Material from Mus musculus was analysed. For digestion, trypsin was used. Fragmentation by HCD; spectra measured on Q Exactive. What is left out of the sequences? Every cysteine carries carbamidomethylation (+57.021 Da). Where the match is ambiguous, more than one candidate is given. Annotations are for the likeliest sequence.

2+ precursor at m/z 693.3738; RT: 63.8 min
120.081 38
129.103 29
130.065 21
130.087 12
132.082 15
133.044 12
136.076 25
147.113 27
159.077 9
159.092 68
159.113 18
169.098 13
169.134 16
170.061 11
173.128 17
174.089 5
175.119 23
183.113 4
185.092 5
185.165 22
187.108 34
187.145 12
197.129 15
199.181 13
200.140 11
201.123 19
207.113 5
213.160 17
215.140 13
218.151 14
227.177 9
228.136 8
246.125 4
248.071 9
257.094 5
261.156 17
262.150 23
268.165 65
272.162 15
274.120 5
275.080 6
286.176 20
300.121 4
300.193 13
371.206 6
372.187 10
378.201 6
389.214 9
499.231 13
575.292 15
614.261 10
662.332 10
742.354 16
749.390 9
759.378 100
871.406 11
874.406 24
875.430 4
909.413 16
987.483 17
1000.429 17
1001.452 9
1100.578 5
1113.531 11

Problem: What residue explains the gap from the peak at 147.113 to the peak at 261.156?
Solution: Between the peaks lies a gap of 114.043, matching asparagine (N), for which the residue mass is 114.043.

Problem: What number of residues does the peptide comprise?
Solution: 12 residues long.

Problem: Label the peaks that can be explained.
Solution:
ion	m/z
y1	147.113
y2	261.156
y3	389.214
y4	575.292
y5	662.332
y6	759.378
y7	874.406
y8	987.483
y9	1100.578
b2	187.108
b3	286.176
y1-18	129.103
y1-17	130.087
y3-18	371.206
y3-17	372.187
y6-17	742.354
b2-18	169.098
b3-18	268.165
a2	159.113
int. PS	185.092
int. VI-28	185.165
int. IL-28	199.181
int. VI	213.160
int. IL	227.177
int. SW-28	246.125
int. SW	274.120
int. DPS	300.121
int. SVI	300.193
int. PSWQ	499.231
imm W	159.092

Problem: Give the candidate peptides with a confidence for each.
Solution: VSVILDPSWQNK
Probability: 99%
Runners-up: nothing close

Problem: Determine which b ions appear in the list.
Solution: b2 and b3.

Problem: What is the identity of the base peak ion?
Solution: Assignment for m/z 759.378: y6, i.e. the last 6 residues (PSWQNK), charge 1+.